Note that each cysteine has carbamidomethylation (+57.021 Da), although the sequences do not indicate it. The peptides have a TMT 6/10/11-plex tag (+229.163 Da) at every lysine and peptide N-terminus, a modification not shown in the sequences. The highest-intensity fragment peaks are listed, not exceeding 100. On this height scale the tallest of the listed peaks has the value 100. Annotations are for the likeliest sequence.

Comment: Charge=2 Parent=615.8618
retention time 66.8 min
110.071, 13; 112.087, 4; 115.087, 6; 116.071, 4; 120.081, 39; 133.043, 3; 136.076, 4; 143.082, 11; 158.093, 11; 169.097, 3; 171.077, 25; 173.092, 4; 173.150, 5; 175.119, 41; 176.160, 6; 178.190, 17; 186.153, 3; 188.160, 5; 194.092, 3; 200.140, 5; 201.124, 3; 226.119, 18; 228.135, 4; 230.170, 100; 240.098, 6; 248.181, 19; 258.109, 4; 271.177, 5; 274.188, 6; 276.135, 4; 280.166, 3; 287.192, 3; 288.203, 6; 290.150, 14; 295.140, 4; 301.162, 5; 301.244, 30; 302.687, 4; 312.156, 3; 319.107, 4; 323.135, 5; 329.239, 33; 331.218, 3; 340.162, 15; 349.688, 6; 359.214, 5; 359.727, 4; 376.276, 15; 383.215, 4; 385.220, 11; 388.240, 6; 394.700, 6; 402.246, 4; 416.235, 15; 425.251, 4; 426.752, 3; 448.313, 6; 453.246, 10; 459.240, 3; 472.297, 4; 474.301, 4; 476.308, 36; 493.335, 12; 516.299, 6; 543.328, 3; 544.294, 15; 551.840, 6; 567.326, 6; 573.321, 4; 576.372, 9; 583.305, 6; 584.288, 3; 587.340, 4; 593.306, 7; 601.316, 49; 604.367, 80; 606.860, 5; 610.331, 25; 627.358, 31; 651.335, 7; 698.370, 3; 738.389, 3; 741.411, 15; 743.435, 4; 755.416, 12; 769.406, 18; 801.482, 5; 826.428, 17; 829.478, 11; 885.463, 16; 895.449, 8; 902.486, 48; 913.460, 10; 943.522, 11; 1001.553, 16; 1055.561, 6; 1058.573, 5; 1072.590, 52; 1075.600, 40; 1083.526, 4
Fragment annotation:
y1: 175.119
y2: 288.203
y3: 402.246
y5: 627.358
y6: 755.416
y7: 902.486
b1: 329.239
b2: 476.308
b3: 604.367
b5: 829.478
b6: 943.522
y1-NH3: 158.093
y2-NH3: 271.177
y3-NH3: 385.220
y5-NH3: 610.331
y6-NH3: 738.389
y7-NH3: 885.463
b3-NH3: 587.340
a1: 301.244
a2: 448.313
a3: 576.372
a5: 801.482
precursor-H2O(2+): 606.860
internal-PQN: 340.162
internal-PQNL: 453.246
immonium R-NH3: 112.087
immonium F: 120.081
cleaved tag: 230.170
Candidate: VFQPQNLR
Confidence: 0.99
Alternative assignments: none close
Modifications: only the fixed ones
Formula: C53[13C]4H92N15[15N]O14
Monoisotopic mass: 1229.7083 Da
Precursor error: +0.6 ppm
Share of listed intensity explained: 49%
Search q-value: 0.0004
Protein match: Probable proline--tRNA ligase, mitochondrial (PARS2, Q7L3T8)
Location: 45-52
Organism: Homo sapiens
Precursor neutral mass: 1229.709 Da

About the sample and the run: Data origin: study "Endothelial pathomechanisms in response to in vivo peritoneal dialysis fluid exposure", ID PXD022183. The material is from Homo sapiens. The proteins had been digested by trypsin. Precursors were fragmented using HCD; instrument: Q Exactive.